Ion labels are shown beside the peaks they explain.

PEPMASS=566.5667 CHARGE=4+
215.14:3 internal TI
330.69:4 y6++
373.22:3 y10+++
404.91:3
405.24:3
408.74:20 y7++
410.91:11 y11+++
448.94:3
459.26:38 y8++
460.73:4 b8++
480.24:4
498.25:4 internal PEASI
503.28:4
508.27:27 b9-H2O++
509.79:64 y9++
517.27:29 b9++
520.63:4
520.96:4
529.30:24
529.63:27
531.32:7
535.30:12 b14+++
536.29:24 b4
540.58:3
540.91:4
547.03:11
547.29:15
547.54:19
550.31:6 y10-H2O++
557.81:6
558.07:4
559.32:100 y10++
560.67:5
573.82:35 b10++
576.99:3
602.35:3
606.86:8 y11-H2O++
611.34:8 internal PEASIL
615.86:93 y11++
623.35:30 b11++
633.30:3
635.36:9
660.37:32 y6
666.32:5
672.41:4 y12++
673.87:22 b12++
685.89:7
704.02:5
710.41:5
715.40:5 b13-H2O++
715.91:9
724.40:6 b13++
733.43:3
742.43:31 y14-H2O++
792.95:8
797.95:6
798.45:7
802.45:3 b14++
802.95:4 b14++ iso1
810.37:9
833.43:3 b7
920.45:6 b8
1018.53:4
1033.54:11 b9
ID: KYMLPEASILVTTRPSTISR - 90%
Modifications: none; Monoisotopic mass: 2262.2406 Da; Precursor mass error: -1.3 ppm; Matched intensity: 73%; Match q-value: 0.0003; Precursor neutral mass: 2262.238 Da; Order taken from the database: K1-L4, P5-A7, P15-R20

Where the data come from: The biological source of the sample is Mus musculus. Experimental condition: run type: fraction series; strain: C57BL/6; material: hippocampus; extract: synaptosome fraction; treatment: DSSO cross-linking; fraction: SCX fraction 18. Proteins were proteolysed with trypsin. The instrument in this experiment was LTQ Orbitrap Elite; ions were fragmented by CID.